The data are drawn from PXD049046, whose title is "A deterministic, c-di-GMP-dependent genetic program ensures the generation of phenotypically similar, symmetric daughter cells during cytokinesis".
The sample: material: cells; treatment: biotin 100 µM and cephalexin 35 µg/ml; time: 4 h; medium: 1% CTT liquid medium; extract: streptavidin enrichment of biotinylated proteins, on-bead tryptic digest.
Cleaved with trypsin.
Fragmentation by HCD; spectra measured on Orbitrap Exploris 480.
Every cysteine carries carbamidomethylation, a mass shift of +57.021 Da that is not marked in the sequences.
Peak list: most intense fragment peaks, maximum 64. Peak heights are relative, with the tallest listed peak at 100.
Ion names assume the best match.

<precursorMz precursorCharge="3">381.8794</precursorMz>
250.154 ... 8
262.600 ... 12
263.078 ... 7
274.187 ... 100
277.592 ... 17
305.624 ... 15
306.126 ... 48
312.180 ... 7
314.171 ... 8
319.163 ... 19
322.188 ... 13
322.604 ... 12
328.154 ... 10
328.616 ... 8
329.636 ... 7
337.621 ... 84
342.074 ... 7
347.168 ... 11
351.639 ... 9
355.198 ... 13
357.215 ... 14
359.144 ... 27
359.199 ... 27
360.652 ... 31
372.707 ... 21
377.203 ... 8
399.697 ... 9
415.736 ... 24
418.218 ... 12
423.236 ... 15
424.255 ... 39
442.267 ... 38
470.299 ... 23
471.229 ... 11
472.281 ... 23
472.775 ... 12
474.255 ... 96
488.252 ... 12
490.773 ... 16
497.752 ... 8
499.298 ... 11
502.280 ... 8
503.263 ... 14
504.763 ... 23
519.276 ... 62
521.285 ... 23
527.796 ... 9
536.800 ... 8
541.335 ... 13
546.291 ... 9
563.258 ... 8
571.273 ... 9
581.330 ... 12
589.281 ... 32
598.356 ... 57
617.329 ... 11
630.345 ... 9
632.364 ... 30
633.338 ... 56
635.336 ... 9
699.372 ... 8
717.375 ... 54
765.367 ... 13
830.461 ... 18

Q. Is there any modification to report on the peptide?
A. No, there is none to report.

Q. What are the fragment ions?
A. 474.26 y4, 717.38 y6, 589.28 y5, 359.20 y6(2+), 415.74 y7(2+), 470.30 int LLKD, 472.28 y8(2+), 830.46 y7, 357.22 int LKD, 527.80 y9-18(2+), 571.27 y5-18, 536.80 y9(2+), 699.37 y6-18, 377.20 y3, 314.17 b3

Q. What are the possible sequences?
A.
#1 AELLKDPETK (confidence 99%)

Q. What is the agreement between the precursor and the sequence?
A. The expected m/z is 381.8800, making the error -1.7 ppm.